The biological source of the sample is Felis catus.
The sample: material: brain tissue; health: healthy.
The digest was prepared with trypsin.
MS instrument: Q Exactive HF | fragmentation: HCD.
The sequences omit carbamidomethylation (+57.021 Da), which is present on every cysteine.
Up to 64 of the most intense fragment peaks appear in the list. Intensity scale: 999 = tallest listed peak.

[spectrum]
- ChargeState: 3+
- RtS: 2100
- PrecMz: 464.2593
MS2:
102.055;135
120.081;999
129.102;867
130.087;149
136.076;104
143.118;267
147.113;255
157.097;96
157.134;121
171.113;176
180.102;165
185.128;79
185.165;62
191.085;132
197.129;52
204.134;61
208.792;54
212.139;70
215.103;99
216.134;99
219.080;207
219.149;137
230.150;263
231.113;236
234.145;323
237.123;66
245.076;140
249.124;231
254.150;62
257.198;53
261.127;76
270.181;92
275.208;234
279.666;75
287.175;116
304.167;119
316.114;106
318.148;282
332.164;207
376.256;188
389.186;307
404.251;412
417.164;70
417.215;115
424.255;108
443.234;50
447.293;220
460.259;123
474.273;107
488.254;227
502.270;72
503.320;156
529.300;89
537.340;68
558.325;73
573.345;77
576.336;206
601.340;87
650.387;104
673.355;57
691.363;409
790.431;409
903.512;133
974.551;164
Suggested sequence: VGLM[+15.9949]AIVDEATKK - almost certain
Mods: oxidation on M4
Formula: C60H107N15O20S
Error: +1.7 ppm
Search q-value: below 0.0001
Protein match: Apolipoprotein A-I (APOA1, A0ABI7YH13)
Position in protein: 300-312
Marked peaks: 147.113 -> y1 +K; 275.208 -> y2 +K; 376.256 -> y3 +T; 447.293 -> y4 +A; 576.336 -> y5 +E; 691.363 -> y6 +D; 790.431 -> y7 +V; 903.512 -> y8 +I; 974.551 -> y9 +A; 157.097 -> b2 +VG; 270.181 -> b3 +L; 417.215 -> b4 +M[+15.9949]; 488.254 -> b5 +A; 601.340 -> b6 +I; 130.087 -> y1-NH3; 257.198 -> y2-H2O; 558.325 -> y5-H2O; 279.666 -> y5-H2O^2; 673.355 -> y6-H2O; 424.255 -> b5-CH4SO; 537.340 -> b6-CH4SO; 129.102 -> a2; 460.259 -> a5; 573.345 -> a6; 316.114 -> int. DEA; 318.148 -> int. GLM[+15.9949]; 332.164 -> int. LM[+15.9949]A; 389.186 -> int. GLM[+15.9949]A; 417.164 -> int. DEAT; 102.055 -> immonium E